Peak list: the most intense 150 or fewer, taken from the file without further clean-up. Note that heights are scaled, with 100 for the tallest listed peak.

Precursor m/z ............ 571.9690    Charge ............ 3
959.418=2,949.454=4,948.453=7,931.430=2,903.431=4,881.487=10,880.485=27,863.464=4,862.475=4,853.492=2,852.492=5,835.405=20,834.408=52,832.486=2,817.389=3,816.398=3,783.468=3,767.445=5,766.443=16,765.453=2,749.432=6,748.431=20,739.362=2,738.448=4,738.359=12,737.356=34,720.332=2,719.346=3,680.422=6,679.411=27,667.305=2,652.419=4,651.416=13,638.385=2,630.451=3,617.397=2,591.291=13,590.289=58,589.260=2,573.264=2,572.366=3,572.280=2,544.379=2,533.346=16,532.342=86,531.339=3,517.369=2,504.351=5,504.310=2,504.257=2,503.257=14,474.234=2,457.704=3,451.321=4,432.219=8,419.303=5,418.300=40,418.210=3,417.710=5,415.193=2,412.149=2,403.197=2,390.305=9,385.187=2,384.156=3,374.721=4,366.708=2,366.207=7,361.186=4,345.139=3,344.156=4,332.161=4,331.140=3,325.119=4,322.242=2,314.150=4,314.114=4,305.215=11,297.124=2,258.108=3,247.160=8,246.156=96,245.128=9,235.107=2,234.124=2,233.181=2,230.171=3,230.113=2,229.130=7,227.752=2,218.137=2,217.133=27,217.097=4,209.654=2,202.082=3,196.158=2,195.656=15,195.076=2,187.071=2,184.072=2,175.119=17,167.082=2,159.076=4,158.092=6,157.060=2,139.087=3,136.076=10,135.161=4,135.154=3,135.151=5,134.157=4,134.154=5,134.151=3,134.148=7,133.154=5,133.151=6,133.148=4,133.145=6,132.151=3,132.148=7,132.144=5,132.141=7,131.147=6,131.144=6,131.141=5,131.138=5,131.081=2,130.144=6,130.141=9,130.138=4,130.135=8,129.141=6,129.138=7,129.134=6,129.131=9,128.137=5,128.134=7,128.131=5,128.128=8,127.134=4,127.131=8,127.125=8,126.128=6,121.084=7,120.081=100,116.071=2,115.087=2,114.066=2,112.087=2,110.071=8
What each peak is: 112.09 = immonium R-NH3, 120.08 = immonium F, 121.08 = immonium F 13C, 126.13 = reporter ion, 127.13 = reporter ion, 127.13 = reporter ion, 127.13 = reporter ion, 128.13 = reporter ion, 128.13 = reporter ion, 128.13 = reporter ion, 128.14 = reporter ion, 129.13 = reporter ion, 129.13 = reporter ion, 129.14 = reporter ion, 129.14 = reporter ion, 130.14 = reporter ion, 130.14 = reporter ion, 130.14 = reporter ion, 130.14 = reporter ion, 131.08 = SA-CO internal, 131.14 = reporter ion, 131.14 = reporter ion, 131.14 = reporter ion, 131.15 = reporter ion, 132.14 = reporter ion, 132.14 = reporter ion, 132.15 = reporter ion, 132.15 = reporter ion, 133.15 = reporter ion, 133.15 = reporter ion, 133.15 = reporter ion, 133.15 = reporter ion, 134.15 = reporter ion, 134.15 = reporter ion, 134.15 = reporter ion, 134.16 = reporter ion, 135.15 = reporter ion, 135.15 = reporter ion, 135.16 = reporter ion, 158.09 = y1-NH3, 159.08 = SA internal, 175.12 = y1, 184.07 = SN-H2O internal, 187.07 = AD internal, 202.08 = SN internal, 217.10 = FS-H2O internal, 217.13 = PF-CO internal, 218.14 = PF-CO internal 13C, 229.13 = y2-NH3, 230.11 = SAA internal, 235.11 = FS internal, 245.13 = PF internal, 246.16 = y2, 247.16 = y2 13C, 258.11 = AAD internal, 305.22 = whole tag, 314.15 = PFS-H2O internal, 332.16 = PFS internal, 344.16 = y3-NH3, 345.14 = SAAD internal, 361.19 = y3, 390.31 = a1, 403.20 = PFSA internal, 415.19 = y4-NH3, 417.71 = y8++, 418.21 = y8++ 13C, 418.30 = b1, 419.30 = b1 13C, 432.22 = y4, 474.23 = PFSAA internal, 503.26 = y5, 504.26 = y5 13C, 504.35 = a2, 532.34 = b2, 533.35 = b2 13C, 589.26 = PFSAAD internal, 590.29 = y6, 591.29 = y6 13C, 651.42 = a3, 652.42 = a3 13C, 679.41 = b3, 719.35 = y7-H2O, 720.33 = y7-NH3, 737.36 = y7, 738.36 = y7 13C, 738.45 = a4, 739.36 = y7 13C2, 748.43 = b4-H2O, 749.43 = b4-H2O 13C, 766.44 = b4, 767.45 = b4 13C, 816.40 = y8-H2O, 817.39 = y8-NH3, 834.41 = y8, 835.41 = y8 13C, 852.49 = a5, 853.49 = a5 13C, 862.48 = b5-H2O, 863.46 = b5-NH3, 880.49 = b5, 881.49 = b5 13C, 931.43 = y9-NH3, 948.45 = y9, 949.45 = y9 13C
Proposed peptide: [+304.2071]-INFSNPFSAADAR
How sure: 99%
PTMs: a TMTpro tag on the N-terminus; Chemical formula: C70[13C]7H117N19[15N]2O23; Calculated monoisotopic mass: 1712.8807 Da; Mass error: +2.6 ppm; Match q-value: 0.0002; Measured neutral mass: 1712.885 Da; Order not fixed by the main ion series: none

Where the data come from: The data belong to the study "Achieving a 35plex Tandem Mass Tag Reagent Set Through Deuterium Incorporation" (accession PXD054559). The sample material stems from Homo sapiens. Sample details: material: cells. Protein cleavage by trypsin. The method of fragmentation was HCD.